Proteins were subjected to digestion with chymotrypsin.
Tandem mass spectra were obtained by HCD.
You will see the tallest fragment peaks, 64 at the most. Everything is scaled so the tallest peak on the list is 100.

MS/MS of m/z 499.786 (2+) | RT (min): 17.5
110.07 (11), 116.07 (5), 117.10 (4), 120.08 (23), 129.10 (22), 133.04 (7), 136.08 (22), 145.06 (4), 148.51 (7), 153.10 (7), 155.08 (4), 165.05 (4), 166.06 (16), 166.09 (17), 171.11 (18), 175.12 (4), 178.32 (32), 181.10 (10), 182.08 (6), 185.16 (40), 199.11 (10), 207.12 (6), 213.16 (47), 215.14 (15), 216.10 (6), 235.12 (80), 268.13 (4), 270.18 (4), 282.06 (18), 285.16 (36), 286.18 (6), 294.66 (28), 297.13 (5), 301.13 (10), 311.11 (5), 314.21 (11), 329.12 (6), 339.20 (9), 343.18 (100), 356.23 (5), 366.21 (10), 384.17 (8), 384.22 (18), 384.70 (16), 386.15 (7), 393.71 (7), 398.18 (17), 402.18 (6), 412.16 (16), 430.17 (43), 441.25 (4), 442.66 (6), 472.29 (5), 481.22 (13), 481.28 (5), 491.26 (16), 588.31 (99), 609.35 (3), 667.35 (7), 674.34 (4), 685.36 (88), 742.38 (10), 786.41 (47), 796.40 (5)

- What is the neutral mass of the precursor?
  M = (m/z − 1.00728) × 2 = 997.557 Da.

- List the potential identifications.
  VLTPPGTSAR (very high, 99%)

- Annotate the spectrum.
  y1+: 175.12
y5+: 491.26
y6+: 588.31
y6++: 294.66
y7+: 685.36
y7++: 343.18
y8+: 786.41
y8++: 393.71
b2+: 213.16
b3+: 314.21
y7-H2O+: 667.35
y8-H2O++: 384.70
y9-H2O++: 441.25
a2+: 185.16
internal-PG: 155.08
internal-TP-CO: 171.11
internal-TP-H2O: 181.10
internal-TP: 199.11
internal-LT: 215.14

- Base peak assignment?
  That peak, m/z 343.18, is y7++: the last 7 residues (PPGTSAR), charge 2+.

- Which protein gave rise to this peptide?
  IgGFc-binding protein (FCGBP, Q9Y6R7), residues 145 to 154.

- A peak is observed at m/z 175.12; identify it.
  You are looking at y1+ at m/z 175.12, which corresponds to the last residue (R), charge 1+.

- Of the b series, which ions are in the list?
  b2 and b3.